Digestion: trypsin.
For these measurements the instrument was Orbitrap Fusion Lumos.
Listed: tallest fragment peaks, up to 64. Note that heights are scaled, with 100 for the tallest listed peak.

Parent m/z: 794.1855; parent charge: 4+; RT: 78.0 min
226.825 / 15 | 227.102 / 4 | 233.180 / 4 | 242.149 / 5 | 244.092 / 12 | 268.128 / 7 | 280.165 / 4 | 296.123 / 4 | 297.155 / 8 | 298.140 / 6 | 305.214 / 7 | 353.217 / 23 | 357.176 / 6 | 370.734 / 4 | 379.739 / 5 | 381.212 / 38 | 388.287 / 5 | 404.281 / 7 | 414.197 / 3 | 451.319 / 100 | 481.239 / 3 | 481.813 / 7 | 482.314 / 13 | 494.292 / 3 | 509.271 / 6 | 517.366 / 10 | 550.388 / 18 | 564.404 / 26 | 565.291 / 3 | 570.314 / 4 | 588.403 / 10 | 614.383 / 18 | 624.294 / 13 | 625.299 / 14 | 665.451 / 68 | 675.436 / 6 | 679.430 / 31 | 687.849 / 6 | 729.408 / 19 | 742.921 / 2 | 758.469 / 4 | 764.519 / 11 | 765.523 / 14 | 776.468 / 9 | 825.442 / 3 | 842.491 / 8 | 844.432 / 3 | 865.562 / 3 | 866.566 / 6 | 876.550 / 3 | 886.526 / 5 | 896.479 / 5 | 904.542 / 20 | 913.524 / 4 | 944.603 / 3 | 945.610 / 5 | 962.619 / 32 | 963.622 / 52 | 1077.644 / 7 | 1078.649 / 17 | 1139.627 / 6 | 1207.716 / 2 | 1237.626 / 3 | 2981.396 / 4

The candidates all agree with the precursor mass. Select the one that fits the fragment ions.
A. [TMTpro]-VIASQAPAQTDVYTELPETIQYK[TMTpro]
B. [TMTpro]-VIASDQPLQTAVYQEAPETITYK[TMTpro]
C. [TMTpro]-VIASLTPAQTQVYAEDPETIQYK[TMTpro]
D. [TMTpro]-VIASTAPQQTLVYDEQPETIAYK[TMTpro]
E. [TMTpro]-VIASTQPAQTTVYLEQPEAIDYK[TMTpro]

Selected: E, [TMTpro]-VIASTQPAQTTVYLEQPEAIDYK[TMTpro].

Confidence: almost certain
Peak assignments: [(451.319, "y1"), (904.542, "b6"), (729.408, "y3"), (614.383, "y2"), (588.403, "b3"), (517.366, "b2"), (297.155, "internal QPA"), (842.491, "y4"), (305.214, "cleaved tag"), (404.281, "b1"), (1139.627, "y7"), (675.436, "b4"), (298.140, "internal PEA"), (886.526, "b6-H2O"), (758.469, "b5-H2O"), (570.314, "y7(2+)"), (913.524, "y5"), (414.197, "internal STQP"), (876.550, "a6")]